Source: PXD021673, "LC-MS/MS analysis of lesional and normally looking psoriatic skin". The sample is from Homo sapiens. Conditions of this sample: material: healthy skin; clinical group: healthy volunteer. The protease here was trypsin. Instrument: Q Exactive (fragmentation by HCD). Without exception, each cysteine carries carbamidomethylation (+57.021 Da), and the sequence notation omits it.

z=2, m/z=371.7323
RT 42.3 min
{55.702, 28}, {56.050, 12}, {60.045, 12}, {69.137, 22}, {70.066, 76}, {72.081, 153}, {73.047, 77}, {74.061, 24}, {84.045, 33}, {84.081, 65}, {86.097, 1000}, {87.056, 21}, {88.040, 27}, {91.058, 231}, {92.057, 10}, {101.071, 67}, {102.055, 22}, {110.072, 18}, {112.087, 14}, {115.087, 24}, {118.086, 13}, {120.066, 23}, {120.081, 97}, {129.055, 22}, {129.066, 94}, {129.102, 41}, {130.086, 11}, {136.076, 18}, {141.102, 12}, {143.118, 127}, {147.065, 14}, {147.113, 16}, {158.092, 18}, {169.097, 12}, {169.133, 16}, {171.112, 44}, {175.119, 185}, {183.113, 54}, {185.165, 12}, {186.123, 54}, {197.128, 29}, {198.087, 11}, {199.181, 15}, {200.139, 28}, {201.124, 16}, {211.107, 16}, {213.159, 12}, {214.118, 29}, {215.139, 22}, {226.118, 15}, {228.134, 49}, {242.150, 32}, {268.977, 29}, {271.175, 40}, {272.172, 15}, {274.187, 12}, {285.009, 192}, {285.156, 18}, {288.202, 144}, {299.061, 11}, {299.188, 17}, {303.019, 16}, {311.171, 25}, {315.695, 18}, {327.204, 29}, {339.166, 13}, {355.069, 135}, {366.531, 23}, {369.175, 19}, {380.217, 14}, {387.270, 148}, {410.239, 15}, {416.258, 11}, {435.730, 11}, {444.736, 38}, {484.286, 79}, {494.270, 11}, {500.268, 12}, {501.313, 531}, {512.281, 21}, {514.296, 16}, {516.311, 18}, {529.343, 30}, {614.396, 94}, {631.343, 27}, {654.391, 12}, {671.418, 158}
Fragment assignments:
- immonium L/I, 86.097
- y4, 501.313
- y1, 175.119
- y6, 671.418
- immonium V, 72.081
- y3, 387.270
- y2, 288.202
- int(GL-CO), 143.118
- y5, 614.396
- b2, 129.066
- y4-NH3, 484.286
- a2, 101.071
- int(NV-CO), 186.123
- int(LN), 228.134
- int(GL), 171.112
- y2-NH3, 271.175
- b3, 242.150
- int(NV), 214.118
- int(LNV), 327.204
- int(LN-CO), 200.139
- immonium N, 87.056
- int(GLN), 285.156
- y1-NH3, 158.092
- y5-NH3^2, 299.188
- immonium R-NH3, 112.087
- b4-NH3, 339.166
- y6-NH3, 654.391
- int(VL), 213.159
- int(VL-CO), 185.165
Proposed peptide: AGLNVLR
Certainty: confident
Modifications: none
Formula: C32H59N11O9
Error: +0.4 ppm
Matched intensity: 63%
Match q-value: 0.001
Measured neutral mass: 741.450 Da
Cleavage: one end was not made by the enzyme